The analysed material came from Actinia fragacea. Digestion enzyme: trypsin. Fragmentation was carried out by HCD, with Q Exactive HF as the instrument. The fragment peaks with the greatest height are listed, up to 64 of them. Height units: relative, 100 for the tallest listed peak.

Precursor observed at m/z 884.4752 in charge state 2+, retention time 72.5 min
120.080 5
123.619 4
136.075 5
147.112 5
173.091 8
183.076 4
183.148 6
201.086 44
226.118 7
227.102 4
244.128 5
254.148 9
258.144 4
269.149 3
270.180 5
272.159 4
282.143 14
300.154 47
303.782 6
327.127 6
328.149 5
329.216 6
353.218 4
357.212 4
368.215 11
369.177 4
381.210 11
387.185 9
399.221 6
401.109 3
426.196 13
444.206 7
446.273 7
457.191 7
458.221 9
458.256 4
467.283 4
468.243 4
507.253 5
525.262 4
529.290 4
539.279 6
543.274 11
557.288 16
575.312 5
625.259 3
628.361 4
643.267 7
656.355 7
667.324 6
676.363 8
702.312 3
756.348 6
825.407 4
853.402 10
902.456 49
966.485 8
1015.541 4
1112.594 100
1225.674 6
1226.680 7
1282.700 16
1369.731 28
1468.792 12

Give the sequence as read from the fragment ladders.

From precursor m/z 884.4752 and charge 2+, the neutral mass comes to 1766.936 Da.

From the C-terminus, the y series, with water plus one proton (19.018) as its origin:
y1 147.112: +128.094 = K
y3 446.273: +299.161 = tentatively L/I + W, order unknown
y4 575.312: +129.039 = E
y5 676.363: +101.051 = T
y7 902.456: +226.093 = tentatively E + P, order unknown
y8 1015.541: +113.085 = L/I
y9 1112.594: +97.053 = P
y10 1225.674: +113.080 = L/I
y11 1282.700: +57.026 = G
y12 1369.731: +87.031 = S
y13 1468.792: +99.061 = V
MH+ - last y ion: 299.15 = tentatively L/I + W, order unknown

Reading from the N-terminal end, the b series starts at a proton (1.007):
b2 201.086: +200.079 = tentatively A + E, order unknown
b3 300.154: +99.068 = V
b4 399.221: +99.067 = V
b6 543.274: +144.053 = tentatively G + S, order unknown
b7 656.355: +113.081 = L/I

That gives [gap 200.079]VVSGLPL[gap 226.093]TE[gap 299.161]K; these steps do not settle the rest. I and L are not distinguished.

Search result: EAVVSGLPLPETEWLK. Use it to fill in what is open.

200.079 Da is EA, whose residues add up to 200.080.
226.093 Da is PE, whose residues add up to 226.095.
299.161 Da is WL, whose residues add up to 299.163.
The whole peptide comes to 1766.945 Da, against 1766.936 measured.

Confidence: very high, 99%
Ions assigned: y9 (1112.594), y7 (902.456), b3 (300.154), b2 (201.086), y12 (1369.731), y11 (1282.700), b3-H2O (282.143), y13 (1468.792), b6 (543.274), b4-H2O (381.210), a2 (173.091), y5 (676.363), y10 M+1 (1226.680), y3 (446.273), int(PETE) (457.191), int(PETEW) (643.267), int(VSG-H2O) (226.118), b7 (656.355), b4 (399.221), int(PETEWL) (756.348), int(PLPETE) (667.324), y10 (1225.674), int(PET) (328.149), y1 (147.112), y4 (575.312), int(VSG) (244.128), int(AVV) (270.180), a7 (628.361), b6-H2O (525.262), int(AVVS) (357.212), int(SGL) (258.144), b2-H2O (183.076), b5-H2O (468.243), y8 (1015.541), int(PE) (227.102), a3 (272.159)